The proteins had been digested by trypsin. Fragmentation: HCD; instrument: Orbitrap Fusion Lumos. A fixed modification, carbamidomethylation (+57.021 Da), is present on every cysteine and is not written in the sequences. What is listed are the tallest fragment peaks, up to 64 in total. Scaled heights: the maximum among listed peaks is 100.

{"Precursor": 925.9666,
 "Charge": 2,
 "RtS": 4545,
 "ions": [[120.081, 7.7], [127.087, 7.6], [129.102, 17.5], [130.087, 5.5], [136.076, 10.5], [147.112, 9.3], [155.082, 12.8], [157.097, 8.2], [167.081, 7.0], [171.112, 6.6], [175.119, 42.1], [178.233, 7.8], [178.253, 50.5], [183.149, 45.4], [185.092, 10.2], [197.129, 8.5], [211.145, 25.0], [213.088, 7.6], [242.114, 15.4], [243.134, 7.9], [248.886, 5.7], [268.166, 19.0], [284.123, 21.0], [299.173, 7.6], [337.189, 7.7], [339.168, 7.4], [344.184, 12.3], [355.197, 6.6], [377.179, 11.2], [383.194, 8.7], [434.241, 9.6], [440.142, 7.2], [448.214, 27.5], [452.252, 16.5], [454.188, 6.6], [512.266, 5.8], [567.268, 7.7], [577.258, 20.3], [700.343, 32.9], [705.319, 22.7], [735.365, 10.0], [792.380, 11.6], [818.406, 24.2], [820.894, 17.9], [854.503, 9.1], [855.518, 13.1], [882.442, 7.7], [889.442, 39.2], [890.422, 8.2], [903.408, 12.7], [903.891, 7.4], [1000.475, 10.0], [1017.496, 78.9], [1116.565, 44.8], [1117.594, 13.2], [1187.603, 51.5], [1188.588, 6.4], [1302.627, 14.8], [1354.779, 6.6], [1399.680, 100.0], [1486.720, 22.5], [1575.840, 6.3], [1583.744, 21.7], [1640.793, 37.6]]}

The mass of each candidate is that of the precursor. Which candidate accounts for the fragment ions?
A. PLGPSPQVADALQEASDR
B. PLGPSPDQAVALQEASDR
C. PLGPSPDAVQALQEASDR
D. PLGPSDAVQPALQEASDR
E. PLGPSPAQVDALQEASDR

Select C (PLGPSPDAVQALQEASDR). Matched b and y ions: 18 for A, 19 for B, 22 for C, 18 for D and 18 for E.

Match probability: 0.99
Identified fragments:
ion	m/z
internal-GP-CO	127.087
internal-GP	155.082
internal-PS-CO	157.097
internal-PS-H2O	167.081
internal-LG	171.112
y1	175.119
a2	183.149
internal-PS	185.092
b2	211.145
internal-PD	213.088
internal-GPS	242.114
b3	268.166
internal-PDA	284.123
internal-AVQ	299.173
internal-GPSP	339.168
internal-LGPS	355.197
y3	377.179
internal-PDAV	383.194
b5-H2O	434.241
y4	448.214
b5	452.252
y5	577.258
y13^2	700.343
y6	705.319
b8	735.365
y15^2	792.380
y7	818.406
y16^2	820.894
y8	889.442
y9-NH3	1000.475
y9	1017.496
y10	1116.565
y11	1187.603
y12	1302.627
y13	1399.680
y14	1486.720
y15	1583.744
y16	1640.793